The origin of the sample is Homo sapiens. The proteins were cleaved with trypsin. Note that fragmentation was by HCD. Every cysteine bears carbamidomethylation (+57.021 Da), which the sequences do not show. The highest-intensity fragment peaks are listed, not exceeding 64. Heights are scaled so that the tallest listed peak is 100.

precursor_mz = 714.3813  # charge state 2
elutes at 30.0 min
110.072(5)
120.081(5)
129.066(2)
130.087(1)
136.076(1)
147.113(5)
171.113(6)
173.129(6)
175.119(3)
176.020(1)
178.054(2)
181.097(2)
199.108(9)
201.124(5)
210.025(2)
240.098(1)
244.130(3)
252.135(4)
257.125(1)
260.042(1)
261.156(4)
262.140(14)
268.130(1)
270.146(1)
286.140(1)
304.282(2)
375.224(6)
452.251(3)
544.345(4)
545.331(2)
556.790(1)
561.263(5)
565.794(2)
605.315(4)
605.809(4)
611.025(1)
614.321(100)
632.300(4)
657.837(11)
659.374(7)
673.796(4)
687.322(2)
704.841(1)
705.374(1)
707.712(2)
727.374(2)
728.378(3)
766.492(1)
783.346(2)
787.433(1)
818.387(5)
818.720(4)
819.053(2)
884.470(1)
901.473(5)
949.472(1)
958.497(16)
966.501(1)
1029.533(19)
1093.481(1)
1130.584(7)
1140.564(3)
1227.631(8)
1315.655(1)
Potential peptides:
1) ISPTAGNQNGLLN(+0.98)K - 0.95
PTMs: deamidation on N13
Chemical formula: C60H102N18O22
Calculated monoisotopic mass: 1426.7416 Da
Precursor error: +4.5 ppm
Explained intensity: 77%
Bonds covered: 12 of 13
Source protein: Autism susceptibility gene 2 protein (AUTS2, Q8WXX7)
Residues: 1197-1210
Matched peaks: 147.113 (y1); 262.140 (y2); 375.224 (y3); 545.331 (y5); 659.374 (y6); 787.433 (y7); 901.473 (y8); 958.497 (y9); 1029.533 (y10); 1130.584 (y11); 565.794 (y11 2+); 1227.631 (y12); 614.321 (y12 2+); 657.837 (y13 2+); 201.124 (b2); 130.087 (y1-NH3); 244.130 (y2-H2O); 556.790 (y11-H2O 2+); 605.315 (y12-H2O 2+); 605.809 (y12-NH3 2+); 452.251 (b5-H2O); 173.129 (a2); 705.374 (prec-H2O 2+); 129.066 (int(AG)); 171.113 (int(GL)); 181.097 (int(PT-H2O)); 199.108 (int(PT)); 252.135 (int(PTA-H2O)); 268.130 (int(SPT-H2O)); 270.146 (int(PTA)); 286.140 (int(SPT))